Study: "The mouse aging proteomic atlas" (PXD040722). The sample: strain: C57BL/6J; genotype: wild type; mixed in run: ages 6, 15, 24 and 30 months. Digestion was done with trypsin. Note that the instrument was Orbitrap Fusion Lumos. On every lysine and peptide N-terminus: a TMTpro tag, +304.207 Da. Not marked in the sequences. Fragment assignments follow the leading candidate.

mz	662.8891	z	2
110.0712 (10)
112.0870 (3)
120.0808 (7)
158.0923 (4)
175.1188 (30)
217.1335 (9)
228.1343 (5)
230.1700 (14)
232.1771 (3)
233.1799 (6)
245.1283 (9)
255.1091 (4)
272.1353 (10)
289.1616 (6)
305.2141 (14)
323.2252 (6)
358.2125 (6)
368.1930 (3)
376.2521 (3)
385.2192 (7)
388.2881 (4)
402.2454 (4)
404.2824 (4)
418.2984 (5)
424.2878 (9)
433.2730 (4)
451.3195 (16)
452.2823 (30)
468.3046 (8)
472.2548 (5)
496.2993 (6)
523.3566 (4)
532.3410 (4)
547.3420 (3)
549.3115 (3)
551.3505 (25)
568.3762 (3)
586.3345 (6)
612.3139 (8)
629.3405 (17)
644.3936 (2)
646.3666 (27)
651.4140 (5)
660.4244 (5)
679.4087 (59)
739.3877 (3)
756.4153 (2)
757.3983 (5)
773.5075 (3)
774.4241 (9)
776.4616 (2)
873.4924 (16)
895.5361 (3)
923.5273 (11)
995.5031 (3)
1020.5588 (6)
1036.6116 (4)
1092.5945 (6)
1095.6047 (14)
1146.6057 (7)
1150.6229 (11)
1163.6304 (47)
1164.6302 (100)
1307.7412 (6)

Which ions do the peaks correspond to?
| m/z | ion |
|---|---|
| 175.1188 | y1 +R |
| 289.1616 | y2 +N |
| 402.2454 | y3 +L |
| 549.3115 | y4 +F |
| 646.3666 | y5 +P |
| 774.4241 | y6 +Q |
| 873.4924 | y7 +V |
| 452.2823 | b1 +F |
| 551.3505 | b2 +V |
| 679.4087 | b3 +Q |
| 776.4616 | b4 +P |
| 923.5273 | b5 +F |
| 1036.6116 | b6 +L |
| 158.0923 | y1-NH3 |
| 272.1353 | y2-NH3 |
| 385.2192 | y3-NH3 |
| 629.3405 | y5-NH3 |
| 757.3983 | y6-NH3 |
| 424.2878 | a1 |
| 523.3566 | a2 |
| 651.4140 | a3 |
| 895.5361 | a5 |
| 217.1335 | internal PF-CO |
| 228.1343 | internal VQ |
| 245.1283 | internal PF |
| 358.2125 | internal PFL |
| 472.2548 | internal VQPF |
| 112.0870 | immonium R-NH3 |
| 120.0808 | immonium F |
| 305.2141 | cleaved tag |

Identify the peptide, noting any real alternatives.
FVQPFLNR (confidence 99%)